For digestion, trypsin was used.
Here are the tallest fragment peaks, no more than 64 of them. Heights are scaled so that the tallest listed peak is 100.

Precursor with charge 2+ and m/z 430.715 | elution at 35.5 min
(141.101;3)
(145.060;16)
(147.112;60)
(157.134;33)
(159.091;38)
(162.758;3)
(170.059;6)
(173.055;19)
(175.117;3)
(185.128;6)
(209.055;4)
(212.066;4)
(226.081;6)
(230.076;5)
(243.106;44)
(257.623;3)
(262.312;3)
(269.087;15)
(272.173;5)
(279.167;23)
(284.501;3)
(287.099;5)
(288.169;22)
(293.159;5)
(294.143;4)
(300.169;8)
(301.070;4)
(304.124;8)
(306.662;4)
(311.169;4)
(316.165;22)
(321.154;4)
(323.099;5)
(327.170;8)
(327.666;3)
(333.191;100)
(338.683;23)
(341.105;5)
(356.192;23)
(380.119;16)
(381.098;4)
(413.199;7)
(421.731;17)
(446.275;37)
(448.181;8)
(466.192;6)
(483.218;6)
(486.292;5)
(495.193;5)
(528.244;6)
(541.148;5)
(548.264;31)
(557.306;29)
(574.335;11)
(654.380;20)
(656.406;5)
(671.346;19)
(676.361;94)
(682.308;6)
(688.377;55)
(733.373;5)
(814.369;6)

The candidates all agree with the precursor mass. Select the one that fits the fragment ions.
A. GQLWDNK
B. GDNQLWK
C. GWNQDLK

Best fit: B
Matches (b and y ions) = 1 for A, 8 for B and 1 for C.

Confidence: secure, 99%
Annotated peaks:
147.112,y1
333.191,y2
446.275,y3
574.335,y4
688.377,y5
173.055,b2
287.099,b3
528.244,b5
316.165,y2-NH3
557.306,y4-NH3
671.346,y5-NH3
269.087,b3-H2O
145.060,a2
230.076,DN internal
272.173,LW-CO internal
300.169,LW internal
356.192,NQL internal
159.091,imm(W)